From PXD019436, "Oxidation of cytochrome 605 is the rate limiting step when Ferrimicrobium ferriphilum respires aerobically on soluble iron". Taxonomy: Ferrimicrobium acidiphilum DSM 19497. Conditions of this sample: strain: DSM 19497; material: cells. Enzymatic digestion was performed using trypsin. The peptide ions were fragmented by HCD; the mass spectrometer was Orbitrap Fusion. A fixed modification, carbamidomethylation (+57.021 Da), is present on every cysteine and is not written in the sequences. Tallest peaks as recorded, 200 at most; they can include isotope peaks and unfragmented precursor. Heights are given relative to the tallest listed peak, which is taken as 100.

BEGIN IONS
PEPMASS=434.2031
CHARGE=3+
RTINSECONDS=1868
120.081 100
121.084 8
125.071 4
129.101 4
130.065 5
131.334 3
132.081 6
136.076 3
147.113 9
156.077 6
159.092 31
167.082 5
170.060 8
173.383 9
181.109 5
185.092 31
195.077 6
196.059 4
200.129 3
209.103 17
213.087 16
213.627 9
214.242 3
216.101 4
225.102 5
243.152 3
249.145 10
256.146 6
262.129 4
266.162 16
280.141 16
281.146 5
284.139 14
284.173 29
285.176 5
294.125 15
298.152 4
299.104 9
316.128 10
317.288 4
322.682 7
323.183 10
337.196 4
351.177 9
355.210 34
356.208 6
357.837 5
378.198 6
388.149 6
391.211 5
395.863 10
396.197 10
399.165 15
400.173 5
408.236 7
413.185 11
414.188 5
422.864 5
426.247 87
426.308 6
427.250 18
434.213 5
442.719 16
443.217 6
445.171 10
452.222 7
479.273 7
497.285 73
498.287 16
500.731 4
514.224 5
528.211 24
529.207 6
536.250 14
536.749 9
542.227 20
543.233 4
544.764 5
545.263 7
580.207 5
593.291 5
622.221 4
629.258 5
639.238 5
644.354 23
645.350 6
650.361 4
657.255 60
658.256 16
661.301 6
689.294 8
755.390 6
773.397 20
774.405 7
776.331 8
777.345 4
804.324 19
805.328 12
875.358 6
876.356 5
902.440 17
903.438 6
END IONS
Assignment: DPWQ[Deamidated]EFAAAHK, near certain, 99%
Modifications: deamidation on Q4 | Elemental formula: C60H81N15O18 | Matched intensity: 82% | Protein match: 30S ribosomal protein S1 (rpsA, A0A0D8FSJ1) | Residues: 289-299 | Residues whose order the peaks leave open: none
Peaks accounted for: y1 (147.113), y2 (284.173), y3 (355.210), y4 (426.247), y4²⁺ (213.627), y5 (497.285), y5²⁺ (249.145), y6 (644.354), y6²⁺ (322.682), y7 (773.397), y8 (902.440), y9²⁺ (544.764), y10²⁺ (593.291), y10³⁺ (395.863), b2 (213.087), b3 (399.165), b4 (528.211), b5 (657.255), b6 (804.324), b7 (875.358), y1-H2O (129.101), y2-H2O (266.162), y4-H2O (408.236), y7-H2O (755.390), y7-H2O²⁺ (378.198), y8-H2O²⁺ (442.719), y9-NH3²⁺ (536.250), b2-H2O (195.077), b5-H2O (639.238), a2 (185.092), a5 (629.258), a6 (776.331), int. AH-CO (181.109), int. AH (209.103), int. PW-CO (256.146), int. AAH (280.141), int. PW (284.139), int. WQ[Deamidated] (316.128), int. AAAH (351.177), int. PWQ[Deamidated] (413.185), int. WQ[Deamidated]E (445.171), int. PWQ[Deamidated]E (542.227), int. PWQ[Deamidated]EF (689.294), imm. F (120.081), imm. W (159.092), imm. F 13C (121.084), int. AAH 13C (281.146), y2 13C (285.176), y10³⁺ 13C (396.197), b3 13C (400.173), int. PWQ[Deamidated] 13C (414.188), y4 13C (427.250), y8-H2O²⁺ 13C (443.217), y5 13C (498.287), y9-NH3²⁺ 13C (536.749), int. PWQ[Deamidated]E 13C (543.233), b5 13C (658.256), y7 13C (774.405), b6 13C (805.328), b7 13C (876.356), y8 13C (903.438)